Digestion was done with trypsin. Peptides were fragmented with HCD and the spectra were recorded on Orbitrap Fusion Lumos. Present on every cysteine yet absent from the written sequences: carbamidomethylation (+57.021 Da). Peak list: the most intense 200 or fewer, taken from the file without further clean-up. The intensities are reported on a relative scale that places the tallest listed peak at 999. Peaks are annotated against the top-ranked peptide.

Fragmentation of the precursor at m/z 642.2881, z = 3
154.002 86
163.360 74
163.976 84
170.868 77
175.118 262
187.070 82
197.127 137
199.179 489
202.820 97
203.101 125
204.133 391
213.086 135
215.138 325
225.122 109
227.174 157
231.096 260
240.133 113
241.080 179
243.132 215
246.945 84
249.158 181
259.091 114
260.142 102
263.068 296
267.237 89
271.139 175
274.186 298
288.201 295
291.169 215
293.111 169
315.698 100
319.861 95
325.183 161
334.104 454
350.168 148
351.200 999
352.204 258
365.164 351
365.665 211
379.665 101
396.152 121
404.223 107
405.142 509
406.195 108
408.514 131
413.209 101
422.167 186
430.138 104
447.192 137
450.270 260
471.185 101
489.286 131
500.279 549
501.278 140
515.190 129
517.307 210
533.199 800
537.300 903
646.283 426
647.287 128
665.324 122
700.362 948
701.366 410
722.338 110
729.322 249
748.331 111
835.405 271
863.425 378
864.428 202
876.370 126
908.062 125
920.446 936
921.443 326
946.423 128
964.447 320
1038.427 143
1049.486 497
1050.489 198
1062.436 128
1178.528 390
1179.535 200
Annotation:
187.070 → DA internal
197.127 → LT-18 internal
203.101 → TE-28 internal
204.133 → y2
213.086 → TE-18 internal
215.138 → LT internal
231.096 → TE internal
241.080 → EE-18 internal
259.091 → EE internal
263.068 → b2
271.139 → AAQ internal
334.104 → b3
350.168 → YSV internal
351.200 → y3
352.204 → y3 isotope
405.142 → b4
450.270 → y4
471.185 → GYYS internal
515.190 → b5-18
533.199 → b5
537.300 → y5
646.283 → b6
647.287 → b6 isotope
700.362 → y6
701.366 → y6 isotope
729.322 → b7-18
863.425 → y7
864.428 → y7 isotope
876.370 → b8
920.446 → y8
921.443 → y8 isotope
1049.486 → y9
1050.489 → y9 isotope
1062.436 → b10
1178.528 → y10
1179.535 → y10 isotope
Best match: M[+15.9949]DAAQLTEEGYYSVFGK
Match confidence: 99%
Elemental formula: C85H125N19O30S | Mass error: -7.0 ppm | Intensity explained: 62% | Bond coverage: 14 of 16 | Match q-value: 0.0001 | Residues the ladder does not order: M1-D2, G16-K17